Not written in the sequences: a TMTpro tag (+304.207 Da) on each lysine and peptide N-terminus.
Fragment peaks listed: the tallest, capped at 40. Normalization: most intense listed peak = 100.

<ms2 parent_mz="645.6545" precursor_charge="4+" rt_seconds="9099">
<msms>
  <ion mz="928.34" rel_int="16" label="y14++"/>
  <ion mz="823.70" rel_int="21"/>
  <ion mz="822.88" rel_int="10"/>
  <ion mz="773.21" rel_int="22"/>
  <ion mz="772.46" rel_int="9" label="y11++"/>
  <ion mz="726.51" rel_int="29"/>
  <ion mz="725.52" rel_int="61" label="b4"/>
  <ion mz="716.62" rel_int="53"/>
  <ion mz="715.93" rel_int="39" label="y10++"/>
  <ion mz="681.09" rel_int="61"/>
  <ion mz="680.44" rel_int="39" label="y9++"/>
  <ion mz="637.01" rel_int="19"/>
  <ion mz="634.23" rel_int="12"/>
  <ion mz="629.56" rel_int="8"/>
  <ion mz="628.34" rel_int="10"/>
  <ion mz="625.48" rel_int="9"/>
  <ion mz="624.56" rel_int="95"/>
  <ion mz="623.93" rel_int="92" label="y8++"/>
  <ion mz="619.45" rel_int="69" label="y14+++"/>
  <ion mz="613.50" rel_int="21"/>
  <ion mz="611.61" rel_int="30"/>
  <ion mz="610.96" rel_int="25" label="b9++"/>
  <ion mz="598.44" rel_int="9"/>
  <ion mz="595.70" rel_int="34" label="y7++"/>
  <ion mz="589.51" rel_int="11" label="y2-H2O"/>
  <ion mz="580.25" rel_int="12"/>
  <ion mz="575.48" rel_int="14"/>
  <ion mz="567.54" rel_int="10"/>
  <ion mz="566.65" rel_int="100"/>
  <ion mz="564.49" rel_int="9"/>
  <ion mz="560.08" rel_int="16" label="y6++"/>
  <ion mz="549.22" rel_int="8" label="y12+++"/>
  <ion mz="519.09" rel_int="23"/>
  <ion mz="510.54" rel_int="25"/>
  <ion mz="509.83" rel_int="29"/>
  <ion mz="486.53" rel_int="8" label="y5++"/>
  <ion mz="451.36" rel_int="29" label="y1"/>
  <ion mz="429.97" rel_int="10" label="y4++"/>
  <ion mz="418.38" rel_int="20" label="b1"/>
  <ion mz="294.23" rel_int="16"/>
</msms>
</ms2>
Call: LPPLPLTLALGAFLNHRK (0.99)
Formula: C110[13C]14H205N27[15N]4O27; Species: Homo sapiens; Observed mass: 2578.589 Da

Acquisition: The sample was taken from Homo sapiens. Proteins were subjected to digestion with trypsin. Spectra were recorded on Orbitrap Fusion Lumos using CID fragmentation. Fragment m/z values are accurate only to about 0.5.